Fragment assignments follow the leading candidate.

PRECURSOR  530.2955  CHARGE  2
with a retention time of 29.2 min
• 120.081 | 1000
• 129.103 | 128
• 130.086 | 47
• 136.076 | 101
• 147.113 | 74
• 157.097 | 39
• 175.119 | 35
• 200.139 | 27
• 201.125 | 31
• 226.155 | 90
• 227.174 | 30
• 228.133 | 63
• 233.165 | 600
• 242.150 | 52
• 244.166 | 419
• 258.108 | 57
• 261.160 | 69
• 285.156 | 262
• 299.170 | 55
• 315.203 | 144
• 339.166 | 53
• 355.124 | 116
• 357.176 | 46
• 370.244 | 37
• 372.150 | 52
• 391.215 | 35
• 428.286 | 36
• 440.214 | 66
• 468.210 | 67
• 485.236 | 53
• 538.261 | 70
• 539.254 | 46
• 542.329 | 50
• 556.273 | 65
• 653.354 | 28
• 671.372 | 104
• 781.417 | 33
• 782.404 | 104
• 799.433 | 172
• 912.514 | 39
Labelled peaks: 147.113 is y1 +K | 244.166 is y2 +P | 315.203 is y3 +A | 428.286 is y4 +L | 542.329 is y5 +N | 671.372 is y6 +E | 799.433 is y7 +Q | 912.514 is y8 +L | 261.160 is b2 +FL | 129.103 is y1-18 | 130.086 is y1-17 | 226.155 is y2-18 | 653.354 is y6-18 | 781.417 is y7-18 | 782.404 is y7-17 | 391.215 is y7-18(2+) | 233.165 is a2 | 200.139 is internal NL-28 | 228.133 is internal NL | 242.150 is internal LQ | 258.108 is internal QE | 299.170 is internal NLA | 339.166 is internal ENL-18 | 357.176 is internal ENL | 372.150 is internal QEN | 485.236 is internal LQEN | 120.081 is Imm-F
Possible peptides: {"FLQENLAPK": 0.99}
PTMs: none
Elemental formula: C49H78N12O14
Theoretical neutral mass: 1058.5760 Da
Error: +0.4 ppm
Cleavages seen: 8 of 8
Protein: Isovaleryl-CoA dehydrogenase, mitochondrial (Ivd, Q9JHI5)
Measured neutral mass: 1058.576 Da

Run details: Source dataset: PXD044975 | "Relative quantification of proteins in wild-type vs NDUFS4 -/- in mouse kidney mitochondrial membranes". Organism(s): Mus musculus. The study examines how loss of complex I subunit NDUFS4, in a mouse model of Leigh syndrome, affects complex I structure, assembly and function. This dataset gives label-free relative quantification of proteins in kidney mitochondrial membranes from wild-type and ndufs4 knockout littermates, with repeated injections of one sample per genotype. Sample details: material: kidney mitochondrial membranes; genotype: wild type; health: healthy; time: age 4-5 weeks. The digest was prepared with trypsin. Run on Q Exactive HF, fragmented with HCD.